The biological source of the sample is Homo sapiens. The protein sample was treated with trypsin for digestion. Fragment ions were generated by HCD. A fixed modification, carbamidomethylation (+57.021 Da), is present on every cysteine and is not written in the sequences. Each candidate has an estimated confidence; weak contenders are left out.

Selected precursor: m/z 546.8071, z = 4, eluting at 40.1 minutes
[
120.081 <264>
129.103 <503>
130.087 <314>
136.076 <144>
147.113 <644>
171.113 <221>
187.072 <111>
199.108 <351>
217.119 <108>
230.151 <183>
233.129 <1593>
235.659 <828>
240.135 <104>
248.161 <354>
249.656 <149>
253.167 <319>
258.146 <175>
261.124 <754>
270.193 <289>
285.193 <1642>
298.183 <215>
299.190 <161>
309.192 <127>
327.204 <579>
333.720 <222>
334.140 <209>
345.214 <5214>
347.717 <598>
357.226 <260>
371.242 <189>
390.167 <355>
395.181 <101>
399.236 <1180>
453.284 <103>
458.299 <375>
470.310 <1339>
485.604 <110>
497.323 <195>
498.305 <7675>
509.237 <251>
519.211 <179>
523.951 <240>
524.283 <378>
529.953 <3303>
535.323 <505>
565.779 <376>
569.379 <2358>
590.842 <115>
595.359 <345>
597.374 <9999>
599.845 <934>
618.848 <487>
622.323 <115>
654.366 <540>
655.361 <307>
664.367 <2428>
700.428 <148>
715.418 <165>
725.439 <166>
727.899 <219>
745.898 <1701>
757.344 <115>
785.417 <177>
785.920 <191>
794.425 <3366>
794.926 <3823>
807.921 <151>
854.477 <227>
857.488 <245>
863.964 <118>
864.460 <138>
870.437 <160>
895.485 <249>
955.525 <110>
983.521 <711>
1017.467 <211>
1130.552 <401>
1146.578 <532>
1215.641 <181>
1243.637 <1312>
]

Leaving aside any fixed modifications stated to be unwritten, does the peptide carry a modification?
No modifications to list.

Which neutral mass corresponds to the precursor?
2183.199 Da. Working: subtract the proton mass 1.00728 from the m/z, then multiply by 4.

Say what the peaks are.
- y1 +K, 147.113
- y2 +T, 248.161
- y3 +P, 345.214
- y4 +I, 458.299
- y6 +EL, 700.428
- y9^2+ +NRV, 535.323
- y10^2+ +E, 599.845
- y11^2+ +E, 664.367
- y12^2+ +Y, 745.898
- y13^2+ +P, 794.425
- y13^3+, 529.953
- b2 +IR, 270.193
- b3 +E, 399.236
- b4 +V, 498.305
- b4^2+, 249.656
- b5 +V, 597.374
- b5^2+, 299.190
- b6^2+ +P, 347.717
- b7 +Y, 857.488
- b14^2+, 863.964
- y1-H2O, 129.103
- y1-NH3, 130.087
- y2-H2O, 230.151
- y3-H2O, 327.204
- y10-H2O^2+, 590.842
- y11-H2O^2+, 655.361
- y13-H2O^2+, 785.417
- b2-NH3, 253.167
- a3, 371.242
- a4, 470.310
- a5, 569.379
- PT-CO internal, 171.113
- PT internal, 199.108
- PY-CO internal, 233.129
- PY internal, 261.124
- PYE internal, 390.167
- PYEE internal, 519.211
- imm. Y, 136.076
- y13-H2O^2+ isotope, 785.920
- y13^2+ isotope, 794.926
- b14^2+ isotope, 864.460

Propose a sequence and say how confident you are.
IREVVPYEENRVELIPTK [99%]

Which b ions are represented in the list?
b2, b3, b4, b5, b6, b7 and b14.

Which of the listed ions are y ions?
y1, y2, y3, y4, y6, y9, y10, y11, y12 and y13.

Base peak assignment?
The ion observed at m/z 597.374 is b5. It represents the first 5 residues (IREVV), charge 1+.